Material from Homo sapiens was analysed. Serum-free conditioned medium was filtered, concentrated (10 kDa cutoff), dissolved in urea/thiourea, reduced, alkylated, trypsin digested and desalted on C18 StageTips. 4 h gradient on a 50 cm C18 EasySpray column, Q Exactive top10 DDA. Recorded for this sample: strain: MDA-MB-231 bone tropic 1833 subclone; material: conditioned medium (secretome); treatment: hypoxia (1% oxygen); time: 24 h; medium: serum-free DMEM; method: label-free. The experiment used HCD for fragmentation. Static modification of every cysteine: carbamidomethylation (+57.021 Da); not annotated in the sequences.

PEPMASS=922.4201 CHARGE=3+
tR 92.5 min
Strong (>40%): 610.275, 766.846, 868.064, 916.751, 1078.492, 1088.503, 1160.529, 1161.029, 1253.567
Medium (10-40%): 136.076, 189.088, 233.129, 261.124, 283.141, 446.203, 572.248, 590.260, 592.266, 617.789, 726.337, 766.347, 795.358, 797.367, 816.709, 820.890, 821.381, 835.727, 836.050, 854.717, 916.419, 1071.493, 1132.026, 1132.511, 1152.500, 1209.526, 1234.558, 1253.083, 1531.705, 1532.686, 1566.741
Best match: YPGQGSPGGNRYPPQGGGGWGQPHGGGW - highly likely, 90%
Molecular formula: C123H165N39O36 | Calculated mass: 2764.2279 Da | Precursor mass error: +3.8 ppm | Organism: Homo sapiens | Residues the ladder does not order: P7-R11, P13-Q15, G17-W20, G21-Q22, P23-W28
Fragment ions: {"immonium Y": 136.076, "a2": 233.129, "b2": 261.124, "internal-PGQ": 283.141, "b4": 446.203, "b6-H2O": 572.248, "b6": 590.260, "y6": 610.275, "b12++": 617.789, "y16++": 766.347, "y16++ iso1": 766.846, "y8": 795.358, "y25+++": 816.709, "y27+++": 868.064, "precursor-H2O+++": 916.419, "precursor-NH3+++": 916.751, "b11": 1071.493, "b22++": 1078.492, "y22++": 1088.503, "y23++": 1132.026, "y12": 1152.500, "y24++": 1160.529, "y24++ iso1": 1161.029, "y13": 1209.526, "b12": 1234.558, "y26++": 1253.083, "y16": 1531.705}